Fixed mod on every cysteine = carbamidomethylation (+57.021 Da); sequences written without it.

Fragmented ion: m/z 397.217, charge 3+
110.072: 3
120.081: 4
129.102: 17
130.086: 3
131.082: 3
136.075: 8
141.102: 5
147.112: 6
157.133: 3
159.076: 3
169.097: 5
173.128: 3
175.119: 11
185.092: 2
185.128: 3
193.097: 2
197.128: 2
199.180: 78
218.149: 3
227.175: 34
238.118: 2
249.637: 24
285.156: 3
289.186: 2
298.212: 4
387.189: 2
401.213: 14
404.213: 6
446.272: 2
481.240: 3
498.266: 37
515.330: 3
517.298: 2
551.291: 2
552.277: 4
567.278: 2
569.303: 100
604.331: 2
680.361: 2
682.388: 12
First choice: no peptide assigned
Measured neutral mass: 1188.629 Da

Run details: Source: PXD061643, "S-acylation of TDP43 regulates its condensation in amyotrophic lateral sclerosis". The sample under study is from Homo sapiens. Recorded for this sample: strain: SH-SY5Y; material: cells; genotype: TurboID-TDP43 C244A mutant; extract: streptavidin pull-down. Digestion enzyme: trypsin. The mass spectrometer used was Q Exactive, with HCD as the fragmentation method.